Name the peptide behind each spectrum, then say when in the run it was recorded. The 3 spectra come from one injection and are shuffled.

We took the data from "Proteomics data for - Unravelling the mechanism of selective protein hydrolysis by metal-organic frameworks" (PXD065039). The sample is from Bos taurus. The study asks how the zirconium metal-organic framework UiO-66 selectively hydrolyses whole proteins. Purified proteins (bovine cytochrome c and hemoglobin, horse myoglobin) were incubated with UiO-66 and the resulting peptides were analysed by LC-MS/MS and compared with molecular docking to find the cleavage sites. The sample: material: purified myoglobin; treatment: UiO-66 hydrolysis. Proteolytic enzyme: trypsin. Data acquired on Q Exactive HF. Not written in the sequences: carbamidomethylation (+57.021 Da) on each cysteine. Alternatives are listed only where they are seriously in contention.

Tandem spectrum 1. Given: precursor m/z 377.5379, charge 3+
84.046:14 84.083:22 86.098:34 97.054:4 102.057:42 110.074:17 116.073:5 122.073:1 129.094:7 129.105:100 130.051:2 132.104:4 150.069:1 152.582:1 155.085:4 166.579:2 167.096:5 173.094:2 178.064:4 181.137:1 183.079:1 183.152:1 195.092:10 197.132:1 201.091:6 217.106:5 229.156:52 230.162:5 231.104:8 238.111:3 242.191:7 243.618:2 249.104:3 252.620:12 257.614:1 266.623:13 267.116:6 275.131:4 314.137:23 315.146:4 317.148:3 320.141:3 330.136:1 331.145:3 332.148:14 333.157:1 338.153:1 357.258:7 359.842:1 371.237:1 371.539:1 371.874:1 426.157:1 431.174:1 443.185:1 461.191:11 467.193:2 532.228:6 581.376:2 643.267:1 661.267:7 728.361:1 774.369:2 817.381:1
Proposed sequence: GHHEAELKPL (firm, 99%)
Explained peaks: 86.098: imm(L/I) | 110.074: imm(H) | 132.104: y1 | 166.579: b3^2+ | 167.096: a2 | 229.156: y2 | 257.614: b5-H2O^2+ | 314.137: b3-H2O | 332.148: b3 | 443.185: b4-H2O | 461.191: b4 | 467.193: internal HEAE | 532.228: b5 | 643.267: b6-H2O | 661.267: b6
Eluted at 24.0 min

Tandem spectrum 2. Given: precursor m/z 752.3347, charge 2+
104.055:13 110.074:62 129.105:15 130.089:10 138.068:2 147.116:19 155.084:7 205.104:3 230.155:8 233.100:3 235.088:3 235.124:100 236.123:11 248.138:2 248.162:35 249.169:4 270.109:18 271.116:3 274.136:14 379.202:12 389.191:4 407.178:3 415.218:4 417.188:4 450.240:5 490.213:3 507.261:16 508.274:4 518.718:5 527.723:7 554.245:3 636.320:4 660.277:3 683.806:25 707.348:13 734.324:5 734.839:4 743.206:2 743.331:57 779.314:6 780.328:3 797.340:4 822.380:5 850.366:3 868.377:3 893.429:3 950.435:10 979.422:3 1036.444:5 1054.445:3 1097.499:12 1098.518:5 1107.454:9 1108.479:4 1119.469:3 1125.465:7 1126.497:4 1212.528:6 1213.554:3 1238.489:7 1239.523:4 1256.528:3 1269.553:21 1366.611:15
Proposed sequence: HPGDFGADAQ(deam)GAMTK (firm, 99%)
Explained peaks: 104.055: imm(M) | 110.074: imm(H) | 129.105: y1-H2O | 130.089: y1-NH3 | 147.116: y1 | 155.084: internal PG | 230.155: y2-H2O | 235.124: b2 | 248.162: y2 | 270.109: internal PGD | 274.136: b3-H2O | 379.202: y3 | 407.178: b4 | 450.240: y4 | 507.261: y5 | 518.718: b11-H2O^2+ | 527.723: b11^2+ | 554.245: b5 | 683.806: y14^2+ | 707.348: y7 | 743.331: prec-H2O^2+ | 779.314: b8-H2O | 797.340: b8 | 822.380: y8 | 850.366: b9-H2O | 868.377: b9 | 950.435: y10 | 1054.445: b11 | 1097.499: y11 | 1107.454: b12-H2O | 1125.465: b12 | 1212.528: y12 | 1238.489: b13-H2O | 1256.528: b13 | 1269.553: y13 | 1366.611: y14
Eluted at 26.7 min

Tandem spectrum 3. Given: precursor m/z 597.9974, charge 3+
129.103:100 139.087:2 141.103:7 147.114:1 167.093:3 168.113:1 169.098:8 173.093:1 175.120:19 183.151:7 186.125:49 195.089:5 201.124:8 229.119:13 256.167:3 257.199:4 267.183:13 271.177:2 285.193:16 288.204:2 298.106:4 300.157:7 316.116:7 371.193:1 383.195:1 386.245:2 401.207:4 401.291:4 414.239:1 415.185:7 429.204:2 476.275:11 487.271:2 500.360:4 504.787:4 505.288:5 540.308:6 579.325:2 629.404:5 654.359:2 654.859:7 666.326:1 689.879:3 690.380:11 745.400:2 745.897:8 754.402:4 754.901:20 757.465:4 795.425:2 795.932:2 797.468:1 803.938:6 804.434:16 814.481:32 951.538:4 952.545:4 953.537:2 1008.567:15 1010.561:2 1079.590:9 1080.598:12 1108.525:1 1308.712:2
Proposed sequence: GKVEADIAGHGQEVLIR (firm, 99%)
Explained peaks: 167.093: internal GH-CO | 168.113: b2-H2O | 169.098: b2-NH3 | 175.120: y1 | 186.125: b2 | 195.089: internal GH | 201.124: internal VE-CO | 229.119: internal VE | 257.199: a3 | 267.183: b3-H2O | 271.177: y2-NH3 | 285.193: b3 | 288.204: y2 | 298.106: internal EAD-H2O | 300.157: internal VEA | 316.116: internal EAD | 371.193: internal ADIA | 386.245: a4 | 401.291: y3 | 414.239: b4 | 415.185: internal VEAD | 429.204: internal EADI | 476.275: y8^2+ | 500.360: y4 | 504.787: y9^2+ | 505.288: y9^2+ isotope | 540.308: y10^2+ | 629.404: y5 | 654.359: y12^2+ | 689.879: y13^2+ | 745.400: y14-H2O^2+ | 745.897: y14-NH3^2+ | 754.402: y14^2+ | 757.465: y6 | 795.425: y15-NH3^2+ | 795.932: y15-NH3^2+ isotope | 797.468: y7-NH3 | 803.938: y15^2+ | 814.481: y7 | 951.538: y8 | 952.545: y8 isotope | 1008.567: y9 | 1079.590: y10 | 1080.598: y10 isotope
Eluted at 29.9 min